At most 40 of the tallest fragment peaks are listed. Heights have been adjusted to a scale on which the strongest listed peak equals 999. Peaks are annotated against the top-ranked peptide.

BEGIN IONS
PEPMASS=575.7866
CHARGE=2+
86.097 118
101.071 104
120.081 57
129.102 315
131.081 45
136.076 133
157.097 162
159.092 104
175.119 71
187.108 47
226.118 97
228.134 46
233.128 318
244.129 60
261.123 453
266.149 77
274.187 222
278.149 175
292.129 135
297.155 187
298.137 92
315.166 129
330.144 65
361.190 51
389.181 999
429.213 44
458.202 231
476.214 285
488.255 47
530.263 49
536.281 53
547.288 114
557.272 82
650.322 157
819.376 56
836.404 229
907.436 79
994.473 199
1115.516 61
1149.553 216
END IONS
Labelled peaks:
y1 +R 175.12
y2 +V 274.19
y4 +FD 536.28
y5 +N 650.32
y6 +W 836.40
y7 +A 907.44
y8 +S 994.47
b2 +GV 157.10
b3 +S 244.13
b4 +A 315.17
y6-NH3 819.38
b3-H2O 226.12
b4-H2O 297.16
a2 129.10
internal NFDV 476.21
immonium F 120.08
immonium W 159.09
Candidate sequences:
1. GVSAWNFDVR: firm
Theoretical neutral mass: 1149.5567 Da
Share of listed intensity explained: 40%
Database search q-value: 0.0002
Protein match: Protein kinase superfamily protein (At4g24100, A0A1P8B4A5)
Location: 366-375
Organism: Arabidopsis thaliana
Measured neutral mass: 1149.559 Da
Order not shown by the fragments: G1-V2, F7-D8

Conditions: The biological material was derived from Arabidopsis thaliana. Cleaved with trypsin. Acquisition was done on Q Exactive HF. These are deconvoluted peaks, so an ion of higher charge, the precursor included, can appear at its 1+ m/z.